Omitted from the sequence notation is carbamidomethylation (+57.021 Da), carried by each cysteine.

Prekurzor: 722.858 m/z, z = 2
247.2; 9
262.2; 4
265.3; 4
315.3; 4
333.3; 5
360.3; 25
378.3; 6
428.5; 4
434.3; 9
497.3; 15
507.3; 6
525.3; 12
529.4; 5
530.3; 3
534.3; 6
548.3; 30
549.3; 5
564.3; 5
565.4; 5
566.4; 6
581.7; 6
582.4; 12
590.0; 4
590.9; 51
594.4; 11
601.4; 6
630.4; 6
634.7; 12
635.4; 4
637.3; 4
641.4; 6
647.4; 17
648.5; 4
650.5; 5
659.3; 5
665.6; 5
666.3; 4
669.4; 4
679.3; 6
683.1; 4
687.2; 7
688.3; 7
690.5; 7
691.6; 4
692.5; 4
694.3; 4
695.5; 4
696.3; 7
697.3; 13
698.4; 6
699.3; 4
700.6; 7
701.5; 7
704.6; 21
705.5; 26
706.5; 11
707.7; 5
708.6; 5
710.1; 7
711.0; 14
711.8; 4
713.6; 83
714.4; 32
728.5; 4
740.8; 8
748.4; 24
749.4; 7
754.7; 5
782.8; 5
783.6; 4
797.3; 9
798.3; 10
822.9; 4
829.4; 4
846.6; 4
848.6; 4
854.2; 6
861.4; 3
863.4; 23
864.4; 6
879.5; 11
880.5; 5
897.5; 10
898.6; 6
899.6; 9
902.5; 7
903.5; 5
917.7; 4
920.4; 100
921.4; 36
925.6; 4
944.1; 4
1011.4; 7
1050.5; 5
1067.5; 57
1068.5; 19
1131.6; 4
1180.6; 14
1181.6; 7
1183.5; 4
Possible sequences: {"YTLFGDTVNTASR": "high"}
Modifications: none | Elemental formula: C63H97N17O22 | Theoretical neutral mass: 1443.6994 Da | Share of listed intensity explained: 64% | Precursor neutral mass: 1443.701 Da | Stretches of unproven order: Y1-T2, S12-R13
Peak labels:
mz,ion
262.2,y2
333.3,y3
434.3,y4
548.3,y5
647.4,y6
748.4,y7
863.4,y8
920.4,y9
1067.5,y10
1180.6,y11
590.9,y11²⁺
265.3,b2
378.3,b3
525.3,b4
582.4,b5
697.3,b6
798.3,b7
897.5,b8
1011.4,b9
1183.5,b11
902.5,y9-H2O
1050.5,y10-NH3
247.2,b2-H2O
360.3,b3-H2O
507.3,b4-H2O
564.3,b5-H2O
679.3,b6-H2O
879.5,b8-H2O
497.3,a4
713.6,precursor-H2O²⁺
549.3,y5 isotope
648.5,y6 isotope
698.4,b6 isotope
749.4,y7 isotope
864.4,y8 isotope
880.5,b8-H2O isotope
898.6,b8 isotope
921.4,y9 isotope
1068.5,y10 isotope
1181.6,y11 isotope

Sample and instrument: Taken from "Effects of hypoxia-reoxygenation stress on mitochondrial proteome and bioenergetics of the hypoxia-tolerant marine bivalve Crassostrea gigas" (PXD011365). The material is from Magallana gigas. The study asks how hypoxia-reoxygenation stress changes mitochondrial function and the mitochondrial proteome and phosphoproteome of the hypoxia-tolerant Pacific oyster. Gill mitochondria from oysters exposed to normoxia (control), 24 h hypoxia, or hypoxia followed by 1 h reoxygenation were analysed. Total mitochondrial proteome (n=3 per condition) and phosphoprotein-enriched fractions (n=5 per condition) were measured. The sample: material: gill mitochondria; extract: phosphoprotein-enriched mitochondrial proteins. Peptides were produced with trypsin as the protease. Fragment tolerance: 0.5 m/z.